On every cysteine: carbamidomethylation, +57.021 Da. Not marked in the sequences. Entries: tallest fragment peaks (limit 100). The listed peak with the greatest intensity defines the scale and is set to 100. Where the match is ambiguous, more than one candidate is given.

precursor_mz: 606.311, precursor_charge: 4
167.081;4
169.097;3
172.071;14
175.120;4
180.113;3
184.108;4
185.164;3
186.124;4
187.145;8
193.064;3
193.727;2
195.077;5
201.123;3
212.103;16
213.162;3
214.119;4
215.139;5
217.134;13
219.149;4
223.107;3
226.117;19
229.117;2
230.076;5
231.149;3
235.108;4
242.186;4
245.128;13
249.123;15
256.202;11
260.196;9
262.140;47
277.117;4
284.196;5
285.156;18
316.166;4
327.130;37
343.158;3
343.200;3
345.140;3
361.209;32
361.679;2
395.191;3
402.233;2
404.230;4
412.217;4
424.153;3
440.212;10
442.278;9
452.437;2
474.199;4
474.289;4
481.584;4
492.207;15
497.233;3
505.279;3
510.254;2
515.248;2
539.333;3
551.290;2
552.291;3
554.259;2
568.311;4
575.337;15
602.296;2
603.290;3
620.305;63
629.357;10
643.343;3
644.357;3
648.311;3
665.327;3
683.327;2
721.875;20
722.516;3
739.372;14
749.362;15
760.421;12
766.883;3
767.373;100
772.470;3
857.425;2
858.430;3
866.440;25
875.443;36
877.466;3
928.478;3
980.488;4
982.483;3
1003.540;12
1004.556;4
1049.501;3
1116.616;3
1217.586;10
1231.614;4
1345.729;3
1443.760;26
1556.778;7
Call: KFGATDFVNPNDLKDGQTIVDK (0.99)
Calculated monoisotopic mass: 2421.2176 Da
Matched intensity: 63%
Cleavages seen: 14 of 21
Protein: S-(hydroxymethyl)glutathione dehydrogenase (BJF96_g2652, A0A2J8FS23)
Species: Verticillium dahliae
Assignments:
b7+: 767.373
b6+: 620.305
y2+: 262.140
int(PND): 327.130
y8+: 875.443
y3+: 361.209
b8+: 866.440
y13++: 721.875
int(NP): 212.103
y5+: 575.337
b7-H2O+: 749.362
a7+: 739.372
y7+: 760.421
y9+: 1003.540
int(PNDL): 440.212
int(TI-CO): 187.145
y14+: 1556.778
int(ND): 230.076
int(TI): 215.139
b4+: 404.230
b9+: 980.488
int(LK): 242.186
int(VN): 214.119
int(NP-CO): 184.108
b3-NH3+: 316.166
y4+: 474.289
int(PNDLK): 568.311
int(VN-CO): 186.124
y13+++: 481.584
int(DL-CO): 201.123
int(GATD): 345.140
y10+: 1116.616
b5+: 505.279
y8-NH3+: 858.430
y3-H2O+: 343.200
y8-H2O+: 857.425
int(DL): 229.117
b6-H2O+: 602.296

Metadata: Sample: Verticillium dahliae JR2. Conditions of this sample: strain: JR2; material: mycelium; medium: potato dextrose medium; time: 5 days growth; extract: GFP-Trap pull-down eluate. For digestion, trypsin was used. Mass spectrometer used: Q Exactive HF. These are deconvoluted peaks, so an ion of higher charge, the precursor included, can appear at its 1+ m/z.